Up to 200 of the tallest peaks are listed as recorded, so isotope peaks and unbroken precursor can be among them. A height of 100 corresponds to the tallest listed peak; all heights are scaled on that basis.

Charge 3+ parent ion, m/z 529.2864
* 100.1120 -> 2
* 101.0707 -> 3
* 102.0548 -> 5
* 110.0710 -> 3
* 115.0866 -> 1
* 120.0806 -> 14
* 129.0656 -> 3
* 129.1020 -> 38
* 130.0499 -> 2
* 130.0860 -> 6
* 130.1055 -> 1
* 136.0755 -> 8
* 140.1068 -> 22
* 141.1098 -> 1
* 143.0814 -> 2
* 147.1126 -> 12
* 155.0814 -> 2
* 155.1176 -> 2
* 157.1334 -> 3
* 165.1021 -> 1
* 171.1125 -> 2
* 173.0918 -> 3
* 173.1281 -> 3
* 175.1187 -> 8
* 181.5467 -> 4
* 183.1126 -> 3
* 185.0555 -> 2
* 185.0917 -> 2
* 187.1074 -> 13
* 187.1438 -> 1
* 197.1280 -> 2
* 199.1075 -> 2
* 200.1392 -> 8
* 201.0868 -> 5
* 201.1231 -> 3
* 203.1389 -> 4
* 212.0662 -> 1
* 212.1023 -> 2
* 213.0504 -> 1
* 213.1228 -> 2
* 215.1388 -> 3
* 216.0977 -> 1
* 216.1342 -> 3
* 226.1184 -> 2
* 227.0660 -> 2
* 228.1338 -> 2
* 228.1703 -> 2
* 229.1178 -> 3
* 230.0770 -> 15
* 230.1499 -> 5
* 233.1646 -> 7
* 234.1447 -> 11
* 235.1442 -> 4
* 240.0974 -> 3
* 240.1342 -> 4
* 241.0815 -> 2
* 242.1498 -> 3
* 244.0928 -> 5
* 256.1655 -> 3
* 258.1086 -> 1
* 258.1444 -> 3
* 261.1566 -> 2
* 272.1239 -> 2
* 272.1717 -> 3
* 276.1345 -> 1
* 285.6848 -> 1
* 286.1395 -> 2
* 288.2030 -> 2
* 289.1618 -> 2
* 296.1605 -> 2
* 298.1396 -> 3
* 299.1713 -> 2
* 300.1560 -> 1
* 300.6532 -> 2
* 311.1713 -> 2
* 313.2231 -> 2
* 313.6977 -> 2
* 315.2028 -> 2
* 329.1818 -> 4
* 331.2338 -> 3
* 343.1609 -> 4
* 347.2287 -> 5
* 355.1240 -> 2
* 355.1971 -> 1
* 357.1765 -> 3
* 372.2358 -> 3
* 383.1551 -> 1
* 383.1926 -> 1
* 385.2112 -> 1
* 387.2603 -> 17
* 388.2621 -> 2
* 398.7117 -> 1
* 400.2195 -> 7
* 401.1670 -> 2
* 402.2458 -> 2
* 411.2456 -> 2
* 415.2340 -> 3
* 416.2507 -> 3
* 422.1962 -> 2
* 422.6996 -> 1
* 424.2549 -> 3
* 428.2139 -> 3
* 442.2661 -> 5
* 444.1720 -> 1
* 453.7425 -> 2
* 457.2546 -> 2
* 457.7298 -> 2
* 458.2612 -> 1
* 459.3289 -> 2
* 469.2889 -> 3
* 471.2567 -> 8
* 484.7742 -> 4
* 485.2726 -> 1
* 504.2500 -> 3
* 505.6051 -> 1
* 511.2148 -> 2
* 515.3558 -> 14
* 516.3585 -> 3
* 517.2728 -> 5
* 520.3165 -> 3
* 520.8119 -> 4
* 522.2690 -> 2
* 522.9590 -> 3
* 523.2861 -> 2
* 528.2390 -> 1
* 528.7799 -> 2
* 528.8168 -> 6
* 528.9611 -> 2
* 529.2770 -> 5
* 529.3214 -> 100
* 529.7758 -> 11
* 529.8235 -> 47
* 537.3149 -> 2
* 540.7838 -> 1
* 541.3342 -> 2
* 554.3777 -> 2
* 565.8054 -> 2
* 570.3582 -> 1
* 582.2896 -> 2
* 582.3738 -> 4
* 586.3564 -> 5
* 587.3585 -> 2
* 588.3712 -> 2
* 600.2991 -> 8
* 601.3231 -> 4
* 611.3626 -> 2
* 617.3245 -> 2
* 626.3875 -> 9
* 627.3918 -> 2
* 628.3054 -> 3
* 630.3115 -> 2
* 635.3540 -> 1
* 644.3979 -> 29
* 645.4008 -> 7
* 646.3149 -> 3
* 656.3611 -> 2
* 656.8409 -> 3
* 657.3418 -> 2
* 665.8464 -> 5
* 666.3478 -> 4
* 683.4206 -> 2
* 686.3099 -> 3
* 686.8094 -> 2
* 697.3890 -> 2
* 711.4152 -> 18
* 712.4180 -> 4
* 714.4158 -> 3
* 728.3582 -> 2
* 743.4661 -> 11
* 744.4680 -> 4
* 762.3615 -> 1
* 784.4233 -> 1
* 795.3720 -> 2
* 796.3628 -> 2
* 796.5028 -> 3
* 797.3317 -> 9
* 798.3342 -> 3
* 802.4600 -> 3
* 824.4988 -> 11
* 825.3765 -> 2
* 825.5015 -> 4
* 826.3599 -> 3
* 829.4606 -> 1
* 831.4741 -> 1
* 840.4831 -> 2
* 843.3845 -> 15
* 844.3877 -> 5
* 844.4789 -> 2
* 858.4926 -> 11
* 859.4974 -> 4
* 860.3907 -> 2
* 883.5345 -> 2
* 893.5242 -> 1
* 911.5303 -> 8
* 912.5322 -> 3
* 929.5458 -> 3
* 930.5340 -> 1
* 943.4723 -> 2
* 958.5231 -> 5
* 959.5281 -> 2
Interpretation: DEQQISAAVEK(+56.03)AIK (prob. 40%)
Observed mass: 1584.837 Da
Annotated peaks: 147.1126: y1; 331.2338: y3; 515.3558: y4; 644.3979: y5; 743.4661: y6; 372.2358: y6++; 843.3845: b8; 628.3054: b11++; 129.1020: y1-H2O; 130.0860: y1-NH3; 313.2231: y3-H2O; 626.3875: y5-H2O; 313.6977: y5-H2O++; 227.0660: b2-H2O; 355.1240: b3-H2O; 825.3765: b8-H2O; 826.3599: b8-NH3; 523.2861: parent-H2O+++; 101.0707: imm(Q); 102.0548: imm(E); 130.1055: y1-H2O iso1; 516.3585: y4 iso1; 627.3918: y5-H2O iso1; 645.4008: y5 iso1; 744.4680: y6 iso1; 844.3877: b8 iso1

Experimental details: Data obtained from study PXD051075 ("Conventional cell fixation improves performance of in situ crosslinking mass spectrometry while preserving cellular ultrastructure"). Species listed for the study: Escherichia coli and Homo sapiens. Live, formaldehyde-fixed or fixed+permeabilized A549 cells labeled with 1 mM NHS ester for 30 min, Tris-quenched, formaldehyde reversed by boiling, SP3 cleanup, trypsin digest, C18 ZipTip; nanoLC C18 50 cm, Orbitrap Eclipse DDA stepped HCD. Sample conditions: strain: A549; material: cells; treatment: 4% formaldehyde fixation; dose: 1 mM labeling reagent; time: 30 min labeling; medium: Ham's F-12K with 10% FBS. The protein sample was treated with trypsin for digestion. Instrument: Orbitrap Eclipse, HCD.